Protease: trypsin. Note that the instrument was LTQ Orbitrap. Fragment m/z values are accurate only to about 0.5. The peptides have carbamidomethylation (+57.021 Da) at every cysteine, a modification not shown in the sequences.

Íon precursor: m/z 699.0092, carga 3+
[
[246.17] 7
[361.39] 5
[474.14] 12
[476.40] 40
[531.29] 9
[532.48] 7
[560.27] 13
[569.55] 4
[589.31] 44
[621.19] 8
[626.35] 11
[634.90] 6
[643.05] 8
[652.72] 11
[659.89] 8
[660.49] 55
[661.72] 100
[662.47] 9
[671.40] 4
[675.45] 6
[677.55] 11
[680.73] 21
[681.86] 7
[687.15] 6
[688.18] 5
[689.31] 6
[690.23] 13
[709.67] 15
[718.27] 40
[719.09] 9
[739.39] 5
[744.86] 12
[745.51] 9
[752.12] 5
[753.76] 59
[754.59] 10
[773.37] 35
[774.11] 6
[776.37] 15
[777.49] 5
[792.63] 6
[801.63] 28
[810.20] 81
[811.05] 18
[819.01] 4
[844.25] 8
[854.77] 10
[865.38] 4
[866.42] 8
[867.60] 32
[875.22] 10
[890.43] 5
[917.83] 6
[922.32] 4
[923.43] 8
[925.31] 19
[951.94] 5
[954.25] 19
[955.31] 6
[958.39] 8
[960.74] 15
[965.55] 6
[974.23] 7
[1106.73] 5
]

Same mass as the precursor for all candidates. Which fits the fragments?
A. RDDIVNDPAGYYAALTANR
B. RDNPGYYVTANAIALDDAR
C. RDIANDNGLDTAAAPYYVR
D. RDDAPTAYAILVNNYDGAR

Candidate B.

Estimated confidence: near certain
What each peak is:
246.17 → y2+
361.39 → y3+
476.40 → y4+
560.27 → b10-H2O++
569.55 → b10++
589.31 → y5+
626.35 → b11++
660.49 → y6+
661.72 → b12++
709.67 → b13-H2O++
718.27 → b13++
744.86 → b14-H2O++
753.76 → b14++
773.37 → y7+
801.63 → b15-H2O++
810.20 → b15++
866.42 → b7+
965.55 → b8+